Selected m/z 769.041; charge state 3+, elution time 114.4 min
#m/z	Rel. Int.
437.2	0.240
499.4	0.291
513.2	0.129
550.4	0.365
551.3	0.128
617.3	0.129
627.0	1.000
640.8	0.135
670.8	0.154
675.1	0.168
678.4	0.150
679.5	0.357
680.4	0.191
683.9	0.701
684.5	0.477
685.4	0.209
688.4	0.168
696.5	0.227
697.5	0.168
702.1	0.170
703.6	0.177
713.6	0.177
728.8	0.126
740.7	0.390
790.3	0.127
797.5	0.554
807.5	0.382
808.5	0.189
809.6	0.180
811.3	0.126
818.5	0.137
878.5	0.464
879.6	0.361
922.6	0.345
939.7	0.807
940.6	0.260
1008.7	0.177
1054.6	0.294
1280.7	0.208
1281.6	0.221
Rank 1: N(deam)GELANLLIDPEFAQEIM(ox)DR
Conf.: 90%
PTMs: deamidation on N1 and oxidation on M18 | Formula: C99H157N25O36S | Share of listed intensity explained: 48% | Cleavages seen: 10 of 19 | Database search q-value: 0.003 | Observed mass: 2304.101 Da | Order taken from the database: N1-L8, P11-E12, D19-R20
Labelled peaks: {"939.7": "b9", "683.9": "y11 2+", "878.5": "y7", "740.7": "y12 2+", "807.5": "y6", "550.4": "y4", "679.5": "y5", "1054.6": "b10", "940.6": "b9 isotope", "437.2": "y3", "696.5": "b7-NH3", "1280.7": "b12", "680.4": "y5 isotope", "1008.7": "b18 2+", "640.8": "b12 2+", "617.3": "y10-H2O 2+", "551.3": "y4 isotope"}

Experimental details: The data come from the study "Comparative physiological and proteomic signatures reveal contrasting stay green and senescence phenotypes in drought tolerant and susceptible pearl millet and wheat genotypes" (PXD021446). The study covers Triticum aestivum and [Pennisetum] glaucum subsp. monodii. Sample conditions: extract: total protein, SDS-PAGE pre-fractionated, in-gel tryptic digest. The protease used was trypsin. Spectra were recorded on LTQ Orbitrap Elite using CID fragmentation. Fragment m/z values are accurate only to about 0.5.